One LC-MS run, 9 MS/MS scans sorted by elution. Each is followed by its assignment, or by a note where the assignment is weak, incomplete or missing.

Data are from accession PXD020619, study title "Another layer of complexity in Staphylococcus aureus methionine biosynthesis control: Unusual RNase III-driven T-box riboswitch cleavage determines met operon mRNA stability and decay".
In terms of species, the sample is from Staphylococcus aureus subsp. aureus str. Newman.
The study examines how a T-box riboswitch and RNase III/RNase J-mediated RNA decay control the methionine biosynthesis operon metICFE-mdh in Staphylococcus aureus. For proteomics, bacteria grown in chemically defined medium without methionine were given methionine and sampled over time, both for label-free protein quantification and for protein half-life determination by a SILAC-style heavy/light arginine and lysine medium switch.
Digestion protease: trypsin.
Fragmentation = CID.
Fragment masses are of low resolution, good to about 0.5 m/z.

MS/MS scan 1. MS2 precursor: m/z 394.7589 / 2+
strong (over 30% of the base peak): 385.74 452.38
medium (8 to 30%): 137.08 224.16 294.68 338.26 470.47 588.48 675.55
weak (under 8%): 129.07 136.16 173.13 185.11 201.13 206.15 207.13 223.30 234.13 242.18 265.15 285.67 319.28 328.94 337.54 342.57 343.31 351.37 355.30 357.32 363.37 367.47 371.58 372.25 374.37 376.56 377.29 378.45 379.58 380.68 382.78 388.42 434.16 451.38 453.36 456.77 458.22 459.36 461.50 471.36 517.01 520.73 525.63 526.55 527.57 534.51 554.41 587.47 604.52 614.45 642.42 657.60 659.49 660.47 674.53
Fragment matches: a2+ 173.13, b2+ 201.13, y5++ 294.68, b3-H2O+ 319.28, y3-NH3+ or y6++ 338.26, y3+ 355.30, prec-H2O++ 385.74, y4+ 452.38, y4+ 13C 453.36, b6-NH3+ 587.47, y5+ 588.48, y6+ 675.55
Proposed sequence: ISK[Label:13C(6)15N(2)]PGLR[Label:13C(6)15N(4)] (0.98)
Mods: a heavy SILAC label on K3 and a heavy SILAC label on R7; Cleavages seen: 4 of 6

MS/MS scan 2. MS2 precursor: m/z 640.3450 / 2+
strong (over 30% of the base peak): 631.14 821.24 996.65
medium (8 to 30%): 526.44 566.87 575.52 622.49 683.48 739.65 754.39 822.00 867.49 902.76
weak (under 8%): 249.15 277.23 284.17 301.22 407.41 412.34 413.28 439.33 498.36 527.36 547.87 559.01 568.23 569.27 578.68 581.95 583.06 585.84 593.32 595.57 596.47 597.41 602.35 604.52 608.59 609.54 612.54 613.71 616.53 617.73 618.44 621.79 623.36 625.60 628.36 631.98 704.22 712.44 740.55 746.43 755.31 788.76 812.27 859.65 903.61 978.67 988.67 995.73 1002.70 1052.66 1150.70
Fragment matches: b2+ 284.17, b3+ 413.28, y4+ 439.33, a4+ 498.36, b4+ 526.44, b4+ 13C 527.36, y10++ 566.87, y5+ 568.23, b5+ 597.41, prec-H2O++ 631.14, y6+ 683.48, b6+ 712.44, y7+ 754.39, y7+ 13C 755.31, y8+ 867.49, y9-H2O+ 978.67, y9+ 996.65
Proposed sequence: FK[Label:13C(6)15N(2)]EIADEVNAK[Label:13C(6)15N(2)] (0.99)
Mods: a heavy SILAC label on K2 and a heavy SILAC label on K11; Cleavages seen: 7 of 10

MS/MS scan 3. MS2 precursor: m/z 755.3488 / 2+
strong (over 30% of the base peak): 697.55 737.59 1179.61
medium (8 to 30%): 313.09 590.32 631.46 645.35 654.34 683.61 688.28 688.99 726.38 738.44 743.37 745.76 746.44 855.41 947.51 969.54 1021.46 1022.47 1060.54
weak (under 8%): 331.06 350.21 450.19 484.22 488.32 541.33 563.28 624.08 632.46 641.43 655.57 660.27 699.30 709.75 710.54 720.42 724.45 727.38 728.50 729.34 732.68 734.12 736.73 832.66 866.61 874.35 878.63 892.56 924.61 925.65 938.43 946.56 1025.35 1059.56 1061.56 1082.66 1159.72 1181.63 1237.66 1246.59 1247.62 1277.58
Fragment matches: b3-H2O+ 313.09, b3+ 331.06, y4+ 450.19, b5+ 541.33, y5+ 563.28, y10++ 590.32, y11-H2O++ 645.35, y11++ 654.34, y12-H2O++ 688.99, y12++ 697.55, y6+ 726.38, y6+ 13C 727.38, prec-H2O++ 746.44, y7+ 855.41, b8+ 947.51, y8+ 969.54, b9+ 1060.54, b9+ 13C 1061.56, y9+ 1082.66, y10+ 1179.61
Proposed sequence: N[Deamidated]SQPLNEYIDGMK (0.95)
Mods: deamidation on N1; Cleavages seen: 9 of 12

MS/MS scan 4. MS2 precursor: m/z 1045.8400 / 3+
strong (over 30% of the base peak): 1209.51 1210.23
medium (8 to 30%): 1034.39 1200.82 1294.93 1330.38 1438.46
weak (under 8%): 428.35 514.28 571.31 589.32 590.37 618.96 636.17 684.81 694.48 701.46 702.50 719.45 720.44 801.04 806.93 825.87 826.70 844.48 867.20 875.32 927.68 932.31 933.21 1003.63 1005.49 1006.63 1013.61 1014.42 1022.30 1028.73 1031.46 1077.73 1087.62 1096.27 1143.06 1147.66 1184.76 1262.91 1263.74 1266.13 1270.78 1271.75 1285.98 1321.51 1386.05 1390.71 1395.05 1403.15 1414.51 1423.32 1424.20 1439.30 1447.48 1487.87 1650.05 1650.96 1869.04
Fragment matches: b6-NH3+ 589.32, b6-NH3+ 13C 590.37, b7-H2O+ 701.46, b7+ 719.45, b7+ 13C 720.44, y17++ 875.32, y18++ 932.31, y10+ 1005.49, y21++ 1096.27, y23++ 1209.51, y13+ 1270.78, y13+ 13C 1271.75
Proposed sequence: QYGEAGLPENTINVYTN[Deamidated]GHAGQSLAAYAPK (0.65); alternatively QYGEAGLPENTINVYTNGHAGQ[Deamidated]SLAAYAPK (0.15); alternatively QYGEAGLPENTIN[Deamidated]VYTNGHAGQSLAAYAPK (0.05)
Positional isomers that this scan does not fully resolve.

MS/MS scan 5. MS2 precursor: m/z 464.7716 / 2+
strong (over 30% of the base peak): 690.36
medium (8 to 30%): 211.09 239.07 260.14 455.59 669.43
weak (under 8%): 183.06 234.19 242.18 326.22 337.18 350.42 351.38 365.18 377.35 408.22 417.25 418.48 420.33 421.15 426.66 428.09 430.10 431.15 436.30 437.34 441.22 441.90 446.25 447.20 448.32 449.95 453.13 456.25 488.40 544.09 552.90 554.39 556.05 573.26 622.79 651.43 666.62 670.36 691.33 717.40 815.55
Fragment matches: no assignments
Proposed sequence: none found

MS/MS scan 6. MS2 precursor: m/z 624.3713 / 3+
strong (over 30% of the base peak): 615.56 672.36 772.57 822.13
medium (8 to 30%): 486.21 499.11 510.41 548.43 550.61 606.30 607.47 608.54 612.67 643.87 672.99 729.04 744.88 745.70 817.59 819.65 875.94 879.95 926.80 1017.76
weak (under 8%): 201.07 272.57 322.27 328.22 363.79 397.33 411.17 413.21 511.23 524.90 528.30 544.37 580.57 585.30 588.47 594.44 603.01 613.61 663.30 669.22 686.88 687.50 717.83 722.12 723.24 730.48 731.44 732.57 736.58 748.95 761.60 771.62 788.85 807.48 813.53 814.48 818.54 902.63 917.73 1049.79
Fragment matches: a2+ 201.07, b3+ 328.22, y4+ 499.11, b5+ 528.30, y15+++ 548.43, b6+ 585.30, y11++ 643.87, y12++ 672.36, b13++ 686.88, y13++ 729.04, y14++ 772.57, y15++ 822.13
Proposed sequence: DIVSIGAR[Label:13C(6)15N(4)]PINLLNSLR[Label:13C(6)15N(4)] (0.99)
Mods: a heavy SILAC label on R8 and a heavy SILAC label on R17; Cleavages seen: 6 of 16

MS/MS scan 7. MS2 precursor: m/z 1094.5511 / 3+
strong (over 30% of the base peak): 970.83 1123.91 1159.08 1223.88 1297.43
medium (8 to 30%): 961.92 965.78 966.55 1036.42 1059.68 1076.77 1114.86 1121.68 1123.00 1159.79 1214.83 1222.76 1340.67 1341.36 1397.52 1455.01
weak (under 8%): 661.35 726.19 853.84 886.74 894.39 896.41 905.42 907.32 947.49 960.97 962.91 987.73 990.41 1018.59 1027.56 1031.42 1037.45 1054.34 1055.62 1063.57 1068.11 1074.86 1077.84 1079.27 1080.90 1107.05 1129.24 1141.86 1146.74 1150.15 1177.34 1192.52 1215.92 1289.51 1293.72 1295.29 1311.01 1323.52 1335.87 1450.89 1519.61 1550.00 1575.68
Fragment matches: b8-H2O+ 947.49, b9-H2O+ 1018.59, b9+ 1036.42, b9+ 13C 1037.45, y20-H2O++ 1114.86, y9+ 1121.68, y20++ 1123.91, y21++ 1159.08, y22-H2O++ 1214.83, y10+ 1222.76, y22++ 1223.88, y23++ 1297.43, y11+ 1335.87, y24++ 1340.67, y25++ 1397.52, y12+ 1450.89, y26++ 1455.01, y13+ 1550.00
Proposed sequence: MLEDLSFEAPSMPNAVVDITPQYVDDK[Label:13C(6)15N(2)]LK[Label:13C(6)15N(2)] (0.99)
Mods: a heavy SILAC label on K27 and a heavy SILAC label on K29; Cleavages seen: 12 of 28

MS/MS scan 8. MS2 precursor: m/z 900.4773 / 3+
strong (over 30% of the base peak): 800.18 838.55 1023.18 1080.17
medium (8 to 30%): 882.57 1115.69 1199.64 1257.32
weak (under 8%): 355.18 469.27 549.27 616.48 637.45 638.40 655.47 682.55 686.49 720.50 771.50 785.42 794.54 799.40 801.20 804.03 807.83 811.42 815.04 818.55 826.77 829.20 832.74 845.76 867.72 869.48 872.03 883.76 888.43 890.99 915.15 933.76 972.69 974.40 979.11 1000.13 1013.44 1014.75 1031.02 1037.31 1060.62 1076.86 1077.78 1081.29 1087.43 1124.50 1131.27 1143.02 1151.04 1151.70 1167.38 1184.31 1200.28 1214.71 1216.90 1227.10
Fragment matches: y5+ 616.48, b16++ or y23+++ 800.18, y24+++ 838.55, y9+ 972.69, y19++ 1023.18, y20++ 1080.17, y21++ 1115.69, y23++ 1199.64, y11+ 1214.71, y24++ 1257.32
Proposed sequence: SVDPAANPYMALAAILEAGLDGIK[Carbamidomethyl]NK (0.25)

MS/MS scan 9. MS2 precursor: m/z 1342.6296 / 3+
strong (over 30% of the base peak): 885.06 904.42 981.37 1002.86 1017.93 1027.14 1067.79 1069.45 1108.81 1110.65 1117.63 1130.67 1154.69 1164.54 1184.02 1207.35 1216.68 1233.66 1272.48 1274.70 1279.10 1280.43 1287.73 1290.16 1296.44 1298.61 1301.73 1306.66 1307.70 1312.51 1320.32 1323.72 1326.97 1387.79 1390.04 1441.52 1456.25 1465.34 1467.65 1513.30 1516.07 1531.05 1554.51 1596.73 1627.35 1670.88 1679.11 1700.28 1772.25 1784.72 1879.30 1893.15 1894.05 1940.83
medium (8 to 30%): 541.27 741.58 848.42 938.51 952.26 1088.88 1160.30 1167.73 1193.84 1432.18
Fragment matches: b7+ 741.58, b8+ 904.42, y18++ 1067.79, b19++ 1108.81, y9+ 1164.54, b11+ 1274.70, b22++ 1280.43, y22++ 1320.32, b12+ 1387.79, y12+ 1467.65, y13+ 1596.73, y31++ 1879.30, b16+ 1893.15, b16+ 13C 1894.05
Proposed sequence: [Delta:H(2)C(2)]-TAAEQVDYLEQLVDKYPIITIEDGMDENDWDGWK (0.35)